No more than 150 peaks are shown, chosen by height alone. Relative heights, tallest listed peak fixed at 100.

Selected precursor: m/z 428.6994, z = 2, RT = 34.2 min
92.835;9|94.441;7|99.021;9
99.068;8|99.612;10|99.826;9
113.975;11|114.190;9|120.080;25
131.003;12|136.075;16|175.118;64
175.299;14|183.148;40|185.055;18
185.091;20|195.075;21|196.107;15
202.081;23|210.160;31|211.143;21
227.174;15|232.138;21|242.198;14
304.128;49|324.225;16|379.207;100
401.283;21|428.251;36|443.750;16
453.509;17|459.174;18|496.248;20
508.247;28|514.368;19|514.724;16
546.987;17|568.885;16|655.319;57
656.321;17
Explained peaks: y1 +R 175.118; y2 +G 232.138; y3 +F 379.207; y4 +E 508.247; y5 +F 655.319; b2 +SN 202.081; b2-NH3 185.055; imm F 120.080; y5 iso1 656.321
Shortlist: {"SNFEFGR": 0.99}
Mods: none; Molecular formula: C38H53N11O12; Calculated mass: 855.3875 Da; Error: -3.8 ppm; Explained intensity: 39%; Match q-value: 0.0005; Precursor neutral mass: 855.384 Da; Stretches of unproven order: S1-N2

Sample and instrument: Digestion of the proteins employed trypsin. The fragmentation method was HCD, and the measurements were made on Orbitrap Fusion Lumos.